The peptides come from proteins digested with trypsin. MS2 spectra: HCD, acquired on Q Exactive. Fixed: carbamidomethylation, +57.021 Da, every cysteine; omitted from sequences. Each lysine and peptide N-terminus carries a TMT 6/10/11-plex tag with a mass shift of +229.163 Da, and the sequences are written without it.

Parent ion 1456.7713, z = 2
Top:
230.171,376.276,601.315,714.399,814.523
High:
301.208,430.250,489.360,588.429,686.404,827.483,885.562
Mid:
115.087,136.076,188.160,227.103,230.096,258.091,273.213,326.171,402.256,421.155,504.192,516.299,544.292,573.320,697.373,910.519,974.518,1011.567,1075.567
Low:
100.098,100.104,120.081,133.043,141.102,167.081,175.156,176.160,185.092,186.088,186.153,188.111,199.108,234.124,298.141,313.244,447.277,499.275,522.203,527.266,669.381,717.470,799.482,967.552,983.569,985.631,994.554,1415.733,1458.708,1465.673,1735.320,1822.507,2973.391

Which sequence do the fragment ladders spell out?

Neutral mass 2911.528 Da (precursor m/z 1456.7713, 2+).

The y-ion series, read from the C-terminus, with a start of 19.018 (water plus a proton):
y1 376.276: +357.258 = K(+229.16)
y2 489.360: +113.084 = L/I
y3 588.429: +99.069 = V
y4 717.470: +129.041 = E
y5 814.523: +97.053 = P
y6 885.562: +71.039 = A
Subtract the last y ion from the whole peptide (MH+): 2026.97 = a stretch that the mass alone does not identify

In the b series, reading runs from the N-terminus and begins at a proton (1.007):
b1 301.208: +300.201 = A with the terminal +229.16
b2 430.250: +129.042 = E
b3 544.292: +114.042 = N
b4 601.315: +57.023 = G
b5 714.399: +113.084 = L/I
b6 827.483: +113.084 = L/I
b7 974.518: +147.035 = M(+15.99)
b8 1075.567: +101.049 = T

From b 1075.567, y 885.562 and the neutral mass: 952.41 = a stretch that the mass alone does not identify

Result: AENGLLM(ox)T{952.41}APEVLK, incomplete where a mass is shown. Leu and Ile weigh the same, so both are written L.

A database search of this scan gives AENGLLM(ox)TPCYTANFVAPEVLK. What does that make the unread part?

PC(cam)YTANFV weighs 952.411, for the gap of 952.41.
Calculated mass 2911.523 Da; observed 2911.528 Da.

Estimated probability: 0.99
Interpreted peaks:
  230.171 tag ion
  376.276 y1+
  814.523 y5+
  714.399 b5+
  601.315 b4+
  827.483 b6+
  686.404 a5+
  489.360 y2+
  885.562 y6+
  301.208 b1+
  430.250 b2+
  588.429 y3+
  273.213 a1+
  910.519 b7-CH4SO+
  227.103 int. PE
  258.091 int. PC
  544.292 b3+
  516.299 a3+
  402.256 a2+
  136.076 imm Y
  1011.567 b8-CH4SO+
  230.096 int. PC-CO
  974.518 b7+
  326.171 int. PEV
  573.320 a4+
  697.373 b5-NH3+
  1075.567 b8+
  421.155 int. PCY
  799.482 a6+
  199.108 int. TP
  120.081 imm F
  522.203 int. TPCY
  527.266 b3-NH3+
  133.043 imm C(cam)
  298.141 int. APE
  717.470 y4+
  186.088 int. AN